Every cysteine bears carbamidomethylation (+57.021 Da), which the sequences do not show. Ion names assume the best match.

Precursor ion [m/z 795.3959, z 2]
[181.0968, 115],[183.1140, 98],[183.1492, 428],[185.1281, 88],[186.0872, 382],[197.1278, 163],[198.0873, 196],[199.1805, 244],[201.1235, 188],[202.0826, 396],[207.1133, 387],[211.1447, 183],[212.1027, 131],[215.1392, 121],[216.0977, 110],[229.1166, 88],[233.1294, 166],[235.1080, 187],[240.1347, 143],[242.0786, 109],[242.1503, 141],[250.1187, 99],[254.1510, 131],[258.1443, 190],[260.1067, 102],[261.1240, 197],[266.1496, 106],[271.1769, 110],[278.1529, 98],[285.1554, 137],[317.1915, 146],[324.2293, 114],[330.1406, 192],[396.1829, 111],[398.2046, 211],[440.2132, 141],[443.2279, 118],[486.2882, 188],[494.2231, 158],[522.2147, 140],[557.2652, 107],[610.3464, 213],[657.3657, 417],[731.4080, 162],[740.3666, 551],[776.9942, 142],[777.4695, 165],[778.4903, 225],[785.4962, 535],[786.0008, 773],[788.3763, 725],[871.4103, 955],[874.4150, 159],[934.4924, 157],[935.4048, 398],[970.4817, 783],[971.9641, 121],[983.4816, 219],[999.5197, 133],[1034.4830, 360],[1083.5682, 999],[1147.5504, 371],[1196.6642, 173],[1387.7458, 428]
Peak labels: 317.1915 = y3 +AAR, 788.3763 = y7, 935.4048 = y8 +M[Oxidation], 1034.4830 = y9 +V, 1147.5504 = y10 +L, 216.0977 = b3 +GSA, 330.1406 = b4 +N, 443.2279 = b5 +I, 871.4103 = y8-CH4SO, 970.4817 = y9-CH4SO, 1083.5682 = y10-CH4SO, 198.0873 = b3-H2O
First choice: GSANILVM[Oxidation]PNMEAAR
Assignment confidence: 98%
Elemental formula: C65H112N20O22S2
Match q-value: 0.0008
Measured neutral mass: 1588.777 Da

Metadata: Proteomics of empty E. coli prey bdelloplasts left after predation by a Bdellovibrio bacteriovorus mutant lacking the MIDAS adhesin gene bd0875. The aim was to show that predator proteins secreted during failed invasion remain in the dead prey. A single enriched sample was analysed. Recorded for this sample: organism: Escherichia coli prey with Bdellovibrio bacteriovorus predator; strain: B. bacteriovorus HD100 Δbd0875 on E. coli S17-1; material: empty bdelloplasts enriched by Percoll gradient; genotype: predator deletion of bd0875 (MIDAS adhesin). Digest: trypsin. Fragmentation: HCD; instrument: Q Exactive.